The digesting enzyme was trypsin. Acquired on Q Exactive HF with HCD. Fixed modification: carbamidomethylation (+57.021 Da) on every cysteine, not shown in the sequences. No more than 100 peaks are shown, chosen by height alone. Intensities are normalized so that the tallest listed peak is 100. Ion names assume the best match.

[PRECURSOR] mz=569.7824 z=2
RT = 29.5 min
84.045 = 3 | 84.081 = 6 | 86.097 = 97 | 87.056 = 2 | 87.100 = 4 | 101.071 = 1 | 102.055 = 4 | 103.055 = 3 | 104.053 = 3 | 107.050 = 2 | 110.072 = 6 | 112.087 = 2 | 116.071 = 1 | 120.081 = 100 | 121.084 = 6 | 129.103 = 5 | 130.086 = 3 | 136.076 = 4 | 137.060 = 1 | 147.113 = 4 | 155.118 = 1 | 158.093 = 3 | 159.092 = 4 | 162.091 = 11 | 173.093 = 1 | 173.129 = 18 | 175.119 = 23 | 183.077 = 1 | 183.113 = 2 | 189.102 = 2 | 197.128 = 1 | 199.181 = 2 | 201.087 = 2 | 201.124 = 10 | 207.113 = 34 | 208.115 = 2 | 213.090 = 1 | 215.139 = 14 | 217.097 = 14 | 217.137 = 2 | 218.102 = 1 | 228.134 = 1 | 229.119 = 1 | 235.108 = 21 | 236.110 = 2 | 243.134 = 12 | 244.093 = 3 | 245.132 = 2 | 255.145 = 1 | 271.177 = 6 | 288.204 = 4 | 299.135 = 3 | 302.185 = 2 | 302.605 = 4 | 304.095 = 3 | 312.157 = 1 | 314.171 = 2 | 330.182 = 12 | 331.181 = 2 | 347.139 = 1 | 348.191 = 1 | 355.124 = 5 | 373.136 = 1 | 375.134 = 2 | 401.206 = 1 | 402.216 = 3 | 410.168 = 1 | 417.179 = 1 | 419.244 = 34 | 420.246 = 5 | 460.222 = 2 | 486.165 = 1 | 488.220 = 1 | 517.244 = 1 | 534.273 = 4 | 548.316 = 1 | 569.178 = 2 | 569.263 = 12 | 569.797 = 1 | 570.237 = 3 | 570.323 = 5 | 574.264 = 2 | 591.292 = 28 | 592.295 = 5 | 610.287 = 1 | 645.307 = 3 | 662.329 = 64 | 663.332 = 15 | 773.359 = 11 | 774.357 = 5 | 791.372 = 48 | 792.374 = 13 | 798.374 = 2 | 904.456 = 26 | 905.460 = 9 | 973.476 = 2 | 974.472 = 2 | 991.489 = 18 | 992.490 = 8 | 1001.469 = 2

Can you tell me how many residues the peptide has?
It has 10 residues.

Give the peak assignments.
y_1 +R = 175.119; y_2 +I = 288.204; y_4 +MD = 534.273; y_7 +AGE = 791.372; y_8 +L = 904.456; y_9 +S = 991.489; b_2 +FS = 235.108; b_3 +L = 348.191; y_1-17 = 158.093; y_2-17 = 271.177; y_4-17 = 517.244; y_5-18 = 645.307; y_7-18 = 773.359; y_9-18 = 973.476; b_2-18 = 217.097; b_3-18 = 330.182; a_2 = 207.113; int. SL-28 = 173.129; int. SL-18 = 183.113; int. SL = 201.124; int. DI = 229.119; Imm-E-18 = 84.045; Imm-L/I = 86.097; Imm-E = 102.055; Imm-M = 104.053; Imm-R-17 = 112.087; Imm-F = 120.081; Imm-L/I iso1 = 87.100; Imm-F iso1 = 121.084; a_2 iso1 = 208.115; b_2-18 iso1 = 218.102; b_2 iso1 = 236.110; y_7-18 iso1 = 774.357; y_7 iso1 = 792.374; y_8 iso1 = 905.460; y_9-18 iso1 = 974.472; y_9 iso1 = 992.490

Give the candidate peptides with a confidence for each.
FSLAGEMDIR
Chance of being right: 98%